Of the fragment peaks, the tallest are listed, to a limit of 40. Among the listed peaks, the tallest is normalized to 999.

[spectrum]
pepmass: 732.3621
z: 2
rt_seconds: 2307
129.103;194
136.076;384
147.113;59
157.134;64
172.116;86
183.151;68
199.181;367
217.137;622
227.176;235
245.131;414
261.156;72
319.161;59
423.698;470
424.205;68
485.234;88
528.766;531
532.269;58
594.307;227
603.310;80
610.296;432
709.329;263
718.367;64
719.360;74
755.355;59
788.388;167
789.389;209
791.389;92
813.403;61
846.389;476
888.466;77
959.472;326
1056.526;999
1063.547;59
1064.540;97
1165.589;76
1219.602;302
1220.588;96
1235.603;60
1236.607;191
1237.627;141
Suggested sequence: MIYPIHDQYGAR, probability 99%
Molecular formula: C66H98N18O18S
Calculated mass: 1462.7027 Da
Mass error: +4.7 ppm
Protein match: Uncharacterized protein (BruAb2_0601, Q578C1)
Protein positions: 33-44
Observed mass: 1462.710 Da
Order not shown by the fragments: M1-I2, Q8-R12
Assignments: 136.076 Y immonium; 217.137 a2; 245.131 b2; 423.698 y7^2; 528.766 y9^2; 594.307 y5; 610.296 y10^2; 709.329 y6; 846.389 y7; 959.472 y8; 1056.526 y9

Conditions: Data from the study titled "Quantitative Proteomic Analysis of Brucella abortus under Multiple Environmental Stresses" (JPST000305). Source species: Brucella abortus. Experimental condition: strain: 104-M; material: cells. Proteins were subjected to digestion with trypsin. Instrument of acquisition: Q Exactive.